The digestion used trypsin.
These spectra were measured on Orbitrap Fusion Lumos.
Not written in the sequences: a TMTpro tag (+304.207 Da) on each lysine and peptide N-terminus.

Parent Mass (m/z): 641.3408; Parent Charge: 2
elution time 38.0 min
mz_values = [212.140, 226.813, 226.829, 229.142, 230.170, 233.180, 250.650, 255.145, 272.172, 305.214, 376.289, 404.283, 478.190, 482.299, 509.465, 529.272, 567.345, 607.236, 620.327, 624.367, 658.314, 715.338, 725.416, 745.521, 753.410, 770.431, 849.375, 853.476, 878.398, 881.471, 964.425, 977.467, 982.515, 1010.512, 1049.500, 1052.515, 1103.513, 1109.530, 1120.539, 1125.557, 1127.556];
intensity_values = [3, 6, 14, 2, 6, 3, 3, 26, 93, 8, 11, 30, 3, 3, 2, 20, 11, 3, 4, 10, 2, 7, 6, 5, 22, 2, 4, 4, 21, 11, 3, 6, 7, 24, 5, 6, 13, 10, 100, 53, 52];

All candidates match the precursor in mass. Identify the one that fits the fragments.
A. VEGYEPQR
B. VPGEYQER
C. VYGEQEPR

Candidate C, VYGEQEPR.

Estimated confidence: 0.99
Fragment ions: 272.172 y2+, 529.272 y4+, 658.314 y5+, 715.338 y6+, 878.398 y7+, 404.283 b1+, 567.345 b2+, 624.367 b3+, 753.410 b4+, 881.471 b5+, 1010.512 b6+, 255.145 y2-NH3+, 376.289 a1+, 725.416 a4+, 853.476 a5+, 982.515 a6+, 478.190 internal-YGEQ, 305.214 whole tag